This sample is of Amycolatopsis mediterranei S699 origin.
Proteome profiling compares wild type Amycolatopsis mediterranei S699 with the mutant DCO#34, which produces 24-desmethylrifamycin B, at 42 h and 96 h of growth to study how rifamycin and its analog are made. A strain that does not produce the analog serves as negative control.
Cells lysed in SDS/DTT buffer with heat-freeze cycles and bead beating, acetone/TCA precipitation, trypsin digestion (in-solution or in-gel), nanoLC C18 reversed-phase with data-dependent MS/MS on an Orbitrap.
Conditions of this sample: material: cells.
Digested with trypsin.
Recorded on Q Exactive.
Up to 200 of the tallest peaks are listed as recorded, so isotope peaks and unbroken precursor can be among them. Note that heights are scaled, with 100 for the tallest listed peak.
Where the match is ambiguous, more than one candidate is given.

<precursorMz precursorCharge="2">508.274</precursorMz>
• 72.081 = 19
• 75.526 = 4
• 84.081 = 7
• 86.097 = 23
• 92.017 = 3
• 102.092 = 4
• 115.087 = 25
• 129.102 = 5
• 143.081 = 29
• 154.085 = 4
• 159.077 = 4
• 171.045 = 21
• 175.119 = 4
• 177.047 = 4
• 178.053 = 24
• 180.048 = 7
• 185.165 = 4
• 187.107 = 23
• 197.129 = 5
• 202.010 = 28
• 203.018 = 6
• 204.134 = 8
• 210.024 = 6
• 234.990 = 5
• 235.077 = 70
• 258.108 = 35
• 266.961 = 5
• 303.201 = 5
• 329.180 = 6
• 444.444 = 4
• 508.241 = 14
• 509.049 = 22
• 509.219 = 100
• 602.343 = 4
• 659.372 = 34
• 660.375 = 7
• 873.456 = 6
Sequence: AADVGADLVGK, probability 0.99
Chemical formula: C43H74N12O16
Calculated monoisotopic mass: 1014.5346 Da
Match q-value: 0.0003
Protein match: K(+)-insensitive pyrophosphate-energized proton pump (hppA, A0A9R0P7C9)
Position in protein: 178-188
Organism: Amycolatopsis mediterranei
Order not shown by the fragments: A6-L8, G10-K11
Peak assignments: immonium V (72.081), immonium K-NH3 (84.081), immonium L/I (86.097), a2 (115.087), y1-H2O (129.102), b2 (143.081), y2-NH3 (187.107), y2 (204.134), b3 (258.108), y3 (303.201), y6 (602.343), y7 (659.372), y7 M+1 (660.375), y9 (873.456)